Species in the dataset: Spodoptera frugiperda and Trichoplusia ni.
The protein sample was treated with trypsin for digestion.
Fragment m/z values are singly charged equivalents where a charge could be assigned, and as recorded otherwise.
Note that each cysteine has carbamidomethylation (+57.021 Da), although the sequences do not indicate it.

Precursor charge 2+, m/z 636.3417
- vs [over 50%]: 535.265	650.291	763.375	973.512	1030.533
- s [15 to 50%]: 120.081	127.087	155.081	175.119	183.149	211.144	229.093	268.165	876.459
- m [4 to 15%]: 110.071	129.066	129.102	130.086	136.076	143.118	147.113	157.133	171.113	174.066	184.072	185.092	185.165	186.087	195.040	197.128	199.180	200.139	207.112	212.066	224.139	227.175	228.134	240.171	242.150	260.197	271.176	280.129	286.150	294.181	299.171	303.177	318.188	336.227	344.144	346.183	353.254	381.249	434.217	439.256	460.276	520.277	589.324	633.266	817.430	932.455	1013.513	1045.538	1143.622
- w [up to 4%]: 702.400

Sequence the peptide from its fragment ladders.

Precursor at m/z 636.3417 and 2+, hence neutral mass 1270.669 Da.

y-ion series, C-terminus onward, starting at 19.018 (water plus a proton):
y1 175.119: +156.101 = R
y2 303.177: +128.058 = Q
y3 434.217: +131.040 = M
y4 535.265: +101.048 = T
y5 650.291: +115.026 = D
y6 763.375: +113.084 = L/I
y7 876.459: +113.084 = L/I
y8 973.512: +97.053 = P
y9 1030.533: +57.021 = G
y10 1143.622: +113.089 = L/I
Subtracting the last y ion from MH+: 128.05 = a gap that fits Q, or A + G (order open)

b fragments, read from the N-terminus, starting with one proton (1.007):
b 129.066: +128.059 = a gap that fits Q, or A + G (order open)
b 242.150: +113.084 = L/I
b 299.171: +57.021 = G

These steps get as far as <gap 128.059>LGPLLDTMQR, leaving the gaps open. Any L could be I.

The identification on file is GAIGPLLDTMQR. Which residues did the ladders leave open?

128.059: GA, 128.059 by calculation
Whole peptide: calculated 1270.670 Da, measured 1270.669.

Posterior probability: 99%
Peak labels:
y6	763.375
y8	973.512
y9	1030.533
y5	650.291
y4	535.265
int. GP	155.081
y7	876.459
int. PL-CO	183.149
int. IGP	268.165
y1	175.119
int. GP-CO	127.087
int. PL	211.144
b3	242.150
b4	299.171
y2-NH3	286.150
b3-H2O	224.139
int. IG	171.113
y3	434.217
y9-NH3	1013.513
a4	271.176
int. IG-CO	143.118
int. LL-CO	199.180
y2	303.177
b2	129.066
int. IGPL	381.249
int. PLLD	439.256
y10	1143.622
int. LL	227.175
y5-NH3	633.266